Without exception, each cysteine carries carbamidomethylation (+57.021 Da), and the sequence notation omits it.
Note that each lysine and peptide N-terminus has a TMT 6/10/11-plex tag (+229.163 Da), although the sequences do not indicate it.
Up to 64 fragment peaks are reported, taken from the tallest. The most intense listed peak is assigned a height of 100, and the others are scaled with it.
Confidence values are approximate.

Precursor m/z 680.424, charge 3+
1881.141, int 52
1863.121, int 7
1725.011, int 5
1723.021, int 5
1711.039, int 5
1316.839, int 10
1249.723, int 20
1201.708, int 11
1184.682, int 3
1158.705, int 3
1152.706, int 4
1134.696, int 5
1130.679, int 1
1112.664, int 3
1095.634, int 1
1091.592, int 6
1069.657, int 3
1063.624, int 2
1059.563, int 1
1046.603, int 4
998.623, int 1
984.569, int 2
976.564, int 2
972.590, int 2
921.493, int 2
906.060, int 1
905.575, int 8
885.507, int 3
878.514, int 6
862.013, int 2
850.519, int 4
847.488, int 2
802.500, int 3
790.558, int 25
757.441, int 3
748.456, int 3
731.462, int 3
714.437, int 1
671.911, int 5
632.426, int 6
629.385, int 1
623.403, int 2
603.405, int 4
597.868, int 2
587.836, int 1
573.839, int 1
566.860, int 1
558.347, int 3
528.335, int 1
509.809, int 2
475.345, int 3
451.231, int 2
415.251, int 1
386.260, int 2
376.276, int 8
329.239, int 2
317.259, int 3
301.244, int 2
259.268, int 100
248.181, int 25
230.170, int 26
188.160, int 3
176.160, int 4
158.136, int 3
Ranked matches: {"VGYKVEDGKK": "very high, 99%"}
Mods: only the fixed ones
Formula: C82[13C]16H163N17[15N]4O24
Theoretical neutral mass: 2038.2598 Da
Intensity explained: 22%
Cleavages seen: 5 of 9
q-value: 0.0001
Protein match: Large ribosomal subunit protein uL24 (rplX, P0CI78)
Protein's organism: Bacillus subtilis
Precursor neutral mass: 2038.250 Da
Fragment matches: intact tag = 230.170 | a1 = 301.244 | b1 = 329.239 | y1 = 376.276 | b2 = 386.260 | y6-H2O++ = 558.347 | y3 = 790.558 | b6 = 1134.696 | b7 = 1249.723 | y9 = 1711.039

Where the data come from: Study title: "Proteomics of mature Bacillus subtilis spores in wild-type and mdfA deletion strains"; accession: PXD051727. Sample from Bacillus subtilis PY79. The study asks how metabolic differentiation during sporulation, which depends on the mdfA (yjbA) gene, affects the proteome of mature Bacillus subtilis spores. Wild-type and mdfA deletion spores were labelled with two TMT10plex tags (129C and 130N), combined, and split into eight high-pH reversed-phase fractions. Conditions of this sample: strain: PY79; material: mature spores; extract: high pH reversed-phase peptide fraction; fraction: 6. Proteins were digested with trypsin. Data were collected on Orbitrap Fusion.